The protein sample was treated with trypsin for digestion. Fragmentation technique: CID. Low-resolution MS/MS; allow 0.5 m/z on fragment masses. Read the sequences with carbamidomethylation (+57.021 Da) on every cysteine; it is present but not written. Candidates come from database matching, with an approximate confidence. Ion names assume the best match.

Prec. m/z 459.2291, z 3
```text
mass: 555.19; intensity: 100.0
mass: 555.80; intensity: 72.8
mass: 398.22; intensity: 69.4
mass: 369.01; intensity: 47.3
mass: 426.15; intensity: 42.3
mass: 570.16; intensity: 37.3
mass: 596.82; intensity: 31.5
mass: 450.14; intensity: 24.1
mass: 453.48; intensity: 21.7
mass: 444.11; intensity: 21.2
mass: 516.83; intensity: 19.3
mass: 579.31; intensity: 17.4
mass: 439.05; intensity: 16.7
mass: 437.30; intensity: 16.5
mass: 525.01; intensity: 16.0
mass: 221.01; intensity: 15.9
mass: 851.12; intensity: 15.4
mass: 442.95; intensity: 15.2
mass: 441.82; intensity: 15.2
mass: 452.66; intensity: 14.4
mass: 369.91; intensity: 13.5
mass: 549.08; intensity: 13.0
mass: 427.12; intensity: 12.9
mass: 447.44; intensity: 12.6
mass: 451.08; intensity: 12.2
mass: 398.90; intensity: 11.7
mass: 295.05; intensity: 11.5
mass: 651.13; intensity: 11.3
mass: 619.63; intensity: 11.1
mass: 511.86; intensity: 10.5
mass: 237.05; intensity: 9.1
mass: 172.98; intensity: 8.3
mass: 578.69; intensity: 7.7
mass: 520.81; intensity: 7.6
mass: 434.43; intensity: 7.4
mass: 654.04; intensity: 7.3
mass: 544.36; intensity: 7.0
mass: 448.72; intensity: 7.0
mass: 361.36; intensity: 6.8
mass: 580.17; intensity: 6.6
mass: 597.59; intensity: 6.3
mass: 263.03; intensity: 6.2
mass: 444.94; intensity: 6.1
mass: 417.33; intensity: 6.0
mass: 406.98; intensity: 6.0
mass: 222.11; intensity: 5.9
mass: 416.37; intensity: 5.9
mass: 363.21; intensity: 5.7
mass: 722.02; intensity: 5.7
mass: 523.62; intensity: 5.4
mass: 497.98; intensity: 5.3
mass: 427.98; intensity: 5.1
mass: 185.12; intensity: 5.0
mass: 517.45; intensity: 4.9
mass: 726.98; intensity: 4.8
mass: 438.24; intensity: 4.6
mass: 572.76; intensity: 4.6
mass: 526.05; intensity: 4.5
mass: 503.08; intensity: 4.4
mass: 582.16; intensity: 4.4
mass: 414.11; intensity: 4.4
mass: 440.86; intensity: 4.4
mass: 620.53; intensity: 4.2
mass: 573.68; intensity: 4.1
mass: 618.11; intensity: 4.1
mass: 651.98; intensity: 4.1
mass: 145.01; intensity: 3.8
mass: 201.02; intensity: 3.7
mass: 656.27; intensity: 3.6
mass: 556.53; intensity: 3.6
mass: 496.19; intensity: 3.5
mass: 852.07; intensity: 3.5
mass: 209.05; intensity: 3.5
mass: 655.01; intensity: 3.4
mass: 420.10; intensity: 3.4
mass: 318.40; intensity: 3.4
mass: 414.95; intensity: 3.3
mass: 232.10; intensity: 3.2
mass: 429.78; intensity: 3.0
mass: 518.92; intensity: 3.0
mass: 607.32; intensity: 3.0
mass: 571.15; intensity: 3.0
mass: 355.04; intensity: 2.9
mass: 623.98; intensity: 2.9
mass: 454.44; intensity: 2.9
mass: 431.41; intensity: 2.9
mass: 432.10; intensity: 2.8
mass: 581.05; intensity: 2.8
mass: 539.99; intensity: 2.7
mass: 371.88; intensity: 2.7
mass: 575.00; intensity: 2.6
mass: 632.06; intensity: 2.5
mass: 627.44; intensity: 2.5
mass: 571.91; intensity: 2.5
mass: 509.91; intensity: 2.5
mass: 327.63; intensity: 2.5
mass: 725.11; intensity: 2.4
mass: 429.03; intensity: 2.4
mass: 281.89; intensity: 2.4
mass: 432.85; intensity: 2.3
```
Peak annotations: y2 = 232.10, y3 = 369.01, y5 = 525.01, y8++ = 398.22, y11++ = 570.16, y12++ = 619.63, b2 = 237.05, b6 = 651.13, b8 = 851.12, y4 or b8++ = 426.15, y3 M+1 = 369.91, y5 M+1 = 526.05, b6 M+1 = 651.98, b8 M+1 = 852.07
Leading candidate: HVVDEAAEVGHGR
Match confidence: 0.99
Elemental formula: C57H90N20O20; Calculated monoisotopic mass: 1374.6640 Da; Precursor mass error: +1.0 ppm; Backbone bonds with an ion: 7 of 12